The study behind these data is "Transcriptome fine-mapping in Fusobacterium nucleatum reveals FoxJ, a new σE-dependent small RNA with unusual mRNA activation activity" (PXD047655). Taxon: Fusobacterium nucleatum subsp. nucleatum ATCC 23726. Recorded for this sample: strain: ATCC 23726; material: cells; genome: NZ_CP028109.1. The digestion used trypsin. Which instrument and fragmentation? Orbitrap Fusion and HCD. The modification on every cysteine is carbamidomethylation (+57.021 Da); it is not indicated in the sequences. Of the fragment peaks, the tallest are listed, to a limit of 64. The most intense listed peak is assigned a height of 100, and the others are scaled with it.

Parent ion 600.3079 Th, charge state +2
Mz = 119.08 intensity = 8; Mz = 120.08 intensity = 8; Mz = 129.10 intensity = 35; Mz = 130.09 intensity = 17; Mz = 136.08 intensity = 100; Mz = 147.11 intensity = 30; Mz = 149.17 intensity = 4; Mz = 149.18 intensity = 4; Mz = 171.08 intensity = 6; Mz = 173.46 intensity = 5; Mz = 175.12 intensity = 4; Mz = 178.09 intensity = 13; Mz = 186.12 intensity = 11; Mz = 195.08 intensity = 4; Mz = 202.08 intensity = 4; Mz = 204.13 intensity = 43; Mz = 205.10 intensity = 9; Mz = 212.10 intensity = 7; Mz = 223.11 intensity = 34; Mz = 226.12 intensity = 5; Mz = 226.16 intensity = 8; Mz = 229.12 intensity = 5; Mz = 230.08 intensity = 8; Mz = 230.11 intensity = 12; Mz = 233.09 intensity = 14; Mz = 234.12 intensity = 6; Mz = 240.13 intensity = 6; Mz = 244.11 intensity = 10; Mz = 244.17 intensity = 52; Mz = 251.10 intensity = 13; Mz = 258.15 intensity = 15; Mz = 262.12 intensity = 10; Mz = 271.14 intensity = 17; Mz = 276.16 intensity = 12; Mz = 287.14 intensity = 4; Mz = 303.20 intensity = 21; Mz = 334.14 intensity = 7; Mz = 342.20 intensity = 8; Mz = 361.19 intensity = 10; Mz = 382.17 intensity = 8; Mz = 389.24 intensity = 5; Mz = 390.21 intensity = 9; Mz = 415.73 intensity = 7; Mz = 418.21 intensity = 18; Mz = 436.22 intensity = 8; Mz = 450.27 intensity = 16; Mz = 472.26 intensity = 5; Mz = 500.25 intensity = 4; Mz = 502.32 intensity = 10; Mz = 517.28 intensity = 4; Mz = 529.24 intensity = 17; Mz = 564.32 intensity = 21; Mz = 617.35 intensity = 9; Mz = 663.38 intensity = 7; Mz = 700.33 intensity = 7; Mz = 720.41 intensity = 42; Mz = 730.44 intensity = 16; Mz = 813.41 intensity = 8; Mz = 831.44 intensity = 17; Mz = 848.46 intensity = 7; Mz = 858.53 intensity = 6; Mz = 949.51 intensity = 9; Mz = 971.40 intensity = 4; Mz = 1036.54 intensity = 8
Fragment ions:
immonium F	120.08
y(1)-18	129.10
y(1)-17	130.09
immonium Y	136.08
y(1)	147.11
y(2)-18	186.12
y(2)	204.13
int(TQ-18)	212.10
a(2)	223.11
int(TQ)	230.11
b(2)-18	233.09
int(NF-28)	234.12
b(2)	251.10
int(NF)	262.12
int(GVN)	271.14
int(TQG)	287.14
y(3)	303.20
b(3)-18	334.14
int(VNF)	361.19
int(GVNF)	418.21
y(4)	450.27
y(5)	564.32
y(6)	663.38
y(7)	720.41
y(8)-17	831.44
y(8)	848.46
y(9)	949.51
y(10)	1036.54
What it could be:
- YSTQGVNFVGK	99%
Modifications: none | Elemental formula: C54H82N14O17 | Calculated monoisotopic mass: 1198.5982 Da | Share of listed intensity explained: 63% | Cleavages seen: 10 of 10 | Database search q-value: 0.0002 | Protein: Autotransporter beta-domain protein (HMPREF0397_0488, D5RBA3) | Protein positions: 321-331 | Taxon: Fusobacterium nucleatum | Observed mass: 1198.601 Da